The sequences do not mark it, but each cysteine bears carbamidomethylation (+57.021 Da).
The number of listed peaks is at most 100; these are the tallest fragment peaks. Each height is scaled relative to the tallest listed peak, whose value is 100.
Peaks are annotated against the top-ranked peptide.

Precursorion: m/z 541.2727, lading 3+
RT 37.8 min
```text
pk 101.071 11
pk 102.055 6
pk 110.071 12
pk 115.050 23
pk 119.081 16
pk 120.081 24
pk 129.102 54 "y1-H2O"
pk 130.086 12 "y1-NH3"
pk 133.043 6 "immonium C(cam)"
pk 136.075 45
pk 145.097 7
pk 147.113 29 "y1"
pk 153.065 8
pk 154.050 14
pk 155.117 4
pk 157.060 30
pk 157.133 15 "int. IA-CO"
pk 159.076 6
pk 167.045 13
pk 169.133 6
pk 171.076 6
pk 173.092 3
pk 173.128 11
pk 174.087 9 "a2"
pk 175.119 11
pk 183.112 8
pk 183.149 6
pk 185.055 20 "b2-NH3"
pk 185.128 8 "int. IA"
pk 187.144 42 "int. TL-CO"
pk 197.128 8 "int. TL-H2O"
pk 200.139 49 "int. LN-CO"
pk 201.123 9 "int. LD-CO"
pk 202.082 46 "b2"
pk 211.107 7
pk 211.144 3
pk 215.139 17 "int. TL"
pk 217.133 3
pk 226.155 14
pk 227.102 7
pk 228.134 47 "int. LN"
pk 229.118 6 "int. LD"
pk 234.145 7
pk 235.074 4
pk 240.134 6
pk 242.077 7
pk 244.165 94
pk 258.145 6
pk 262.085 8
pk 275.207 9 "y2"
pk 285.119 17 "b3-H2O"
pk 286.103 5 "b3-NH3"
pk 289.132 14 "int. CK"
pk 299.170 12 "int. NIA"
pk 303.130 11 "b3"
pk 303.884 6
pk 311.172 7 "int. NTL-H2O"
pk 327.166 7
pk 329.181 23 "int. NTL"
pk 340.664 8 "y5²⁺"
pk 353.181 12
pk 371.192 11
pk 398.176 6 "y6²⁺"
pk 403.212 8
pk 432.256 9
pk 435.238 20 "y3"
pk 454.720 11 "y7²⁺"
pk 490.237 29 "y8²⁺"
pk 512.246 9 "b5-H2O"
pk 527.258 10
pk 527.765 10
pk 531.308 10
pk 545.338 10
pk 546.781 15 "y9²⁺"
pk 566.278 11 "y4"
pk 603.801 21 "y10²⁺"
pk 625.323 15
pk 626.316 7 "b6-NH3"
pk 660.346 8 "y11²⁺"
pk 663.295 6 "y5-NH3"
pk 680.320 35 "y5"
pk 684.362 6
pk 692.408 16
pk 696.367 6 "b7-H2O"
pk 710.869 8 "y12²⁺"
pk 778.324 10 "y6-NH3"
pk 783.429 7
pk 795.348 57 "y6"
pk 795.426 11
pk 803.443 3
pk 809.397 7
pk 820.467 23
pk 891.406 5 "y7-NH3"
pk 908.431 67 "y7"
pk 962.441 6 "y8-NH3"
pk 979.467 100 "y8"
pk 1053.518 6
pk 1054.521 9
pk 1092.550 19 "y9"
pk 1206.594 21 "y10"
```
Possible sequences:
* SNTLNIALDNMCKK	99%
Precursor error: -0.1 ppm
Cleavages seen: 12 of 13
Protein match: Catenin alpha-3 (CTNNA3, Q9UI47)

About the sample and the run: Species sampled: Homo sapiens. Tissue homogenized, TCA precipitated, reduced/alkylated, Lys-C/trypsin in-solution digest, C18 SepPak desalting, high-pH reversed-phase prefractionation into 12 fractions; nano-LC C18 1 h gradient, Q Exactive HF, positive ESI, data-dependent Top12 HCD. Sample details: material: right atrium biopsy; clinical group: mitral valve regurgitation; fraction: 1. Digested with trypsin. For these spectra the fragmentation method was HCD.